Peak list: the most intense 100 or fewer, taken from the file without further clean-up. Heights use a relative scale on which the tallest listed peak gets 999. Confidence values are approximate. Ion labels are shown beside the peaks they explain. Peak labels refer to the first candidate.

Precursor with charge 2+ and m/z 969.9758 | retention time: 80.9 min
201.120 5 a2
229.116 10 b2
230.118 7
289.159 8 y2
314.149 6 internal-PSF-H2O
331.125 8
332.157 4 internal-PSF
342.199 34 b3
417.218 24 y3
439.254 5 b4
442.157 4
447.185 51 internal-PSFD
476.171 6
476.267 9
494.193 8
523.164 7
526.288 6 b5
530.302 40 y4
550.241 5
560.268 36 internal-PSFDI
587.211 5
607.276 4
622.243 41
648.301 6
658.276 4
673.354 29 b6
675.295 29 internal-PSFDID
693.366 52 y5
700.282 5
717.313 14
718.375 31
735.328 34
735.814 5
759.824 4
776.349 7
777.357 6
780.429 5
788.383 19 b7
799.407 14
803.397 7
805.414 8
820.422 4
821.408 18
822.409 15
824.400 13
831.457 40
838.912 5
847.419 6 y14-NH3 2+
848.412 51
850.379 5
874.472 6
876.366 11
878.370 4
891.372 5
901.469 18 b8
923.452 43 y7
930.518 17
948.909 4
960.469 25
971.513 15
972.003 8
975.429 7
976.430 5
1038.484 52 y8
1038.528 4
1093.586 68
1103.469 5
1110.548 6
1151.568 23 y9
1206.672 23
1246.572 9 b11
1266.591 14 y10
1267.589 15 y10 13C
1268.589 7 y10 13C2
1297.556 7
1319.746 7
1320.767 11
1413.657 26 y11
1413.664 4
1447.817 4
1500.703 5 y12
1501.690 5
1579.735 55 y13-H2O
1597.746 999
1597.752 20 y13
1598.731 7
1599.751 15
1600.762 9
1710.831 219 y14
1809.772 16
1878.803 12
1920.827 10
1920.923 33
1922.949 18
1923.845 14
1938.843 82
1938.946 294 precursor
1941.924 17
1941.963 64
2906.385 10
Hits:
1. VEIPSFDIDTEYLQNR (prob. 99%)
Modifications: none
Elemental formula: C86H131N21O30
Calculated mass: 1937.9371 Da
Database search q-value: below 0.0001
From protein: Apolipoprotein B-100 (apoba, A0A1S3SQ44)
Protein positions: 3759-3774
Observed mass: 1937.937 Da
Residues the ladder does not order: V1-E2, T10-E11, N15-R16

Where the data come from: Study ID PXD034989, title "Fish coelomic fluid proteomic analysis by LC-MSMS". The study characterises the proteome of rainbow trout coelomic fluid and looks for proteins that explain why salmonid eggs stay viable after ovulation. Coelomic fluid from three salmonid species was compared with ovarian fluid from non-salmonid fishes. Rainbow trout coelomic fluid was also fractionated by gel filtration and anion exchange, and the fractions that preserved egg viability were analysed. Proteolysis: trypsin. Acquired on timsTOF Pro.